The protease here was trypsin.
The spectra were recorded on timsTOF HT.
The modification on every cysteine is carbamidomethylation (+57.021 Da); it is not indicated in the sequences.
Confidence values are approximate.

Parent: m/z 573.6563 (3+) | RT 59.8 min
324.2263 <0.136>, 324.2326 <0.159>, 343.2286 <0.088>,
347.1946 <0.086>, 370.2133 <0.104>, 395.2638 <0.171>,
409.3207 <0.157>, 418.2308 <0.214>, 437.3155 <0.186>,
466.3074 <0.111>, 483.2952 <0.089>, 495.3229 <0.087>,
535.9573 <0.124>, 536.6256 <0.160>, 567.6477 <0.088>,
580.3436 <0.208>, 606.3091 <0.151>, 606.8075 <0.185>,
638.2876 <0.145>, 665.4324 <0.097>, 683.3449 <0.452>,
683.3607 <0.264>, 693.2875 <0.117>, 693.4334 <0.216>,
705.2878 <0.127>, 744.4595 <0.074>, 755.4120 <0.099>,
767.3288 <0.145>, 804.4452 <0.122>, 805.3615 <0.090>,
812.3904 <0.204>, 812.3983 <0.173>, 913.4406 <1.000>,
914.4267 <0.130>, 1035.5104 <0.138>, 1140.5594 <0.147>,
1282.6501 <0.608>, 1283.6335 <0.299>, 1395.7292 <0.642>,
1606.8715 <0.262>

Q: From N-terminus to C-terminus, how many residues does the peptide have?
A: Number of residues: 18.

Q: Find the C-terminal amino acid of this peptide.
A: It is lysine (K).

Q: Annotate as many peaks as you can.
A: [(347.1946, "y3 +AEK"), (418.2308, "y4 +A"), (683.3449, "y7 +GAH"), (812.3904, "y8 +E"), (913.4406, "y9 +T"), (1140.5594, "y12 +GGI"), (606.3091, "y13 2+ +A"), (1282.6501, "y14 +A"), (1395.7292, "y15 +I"), (535.9573, "y17 3+ +PI"), (324.2263, "b3 +LPI"), (437.3155, "b4 +I"), (693.4334, "b8"), (409.3207, "a4"), (665.4324, "a8"), (567.6477, "parent-H2O 3+"), (395.2638, "int PIIA"), (466.3074, "int PIIAA"), (606.8075, "y13 2+ iso1")]

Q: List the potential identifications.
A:
1. LPIIAAGGITEGAHAAEK, 99%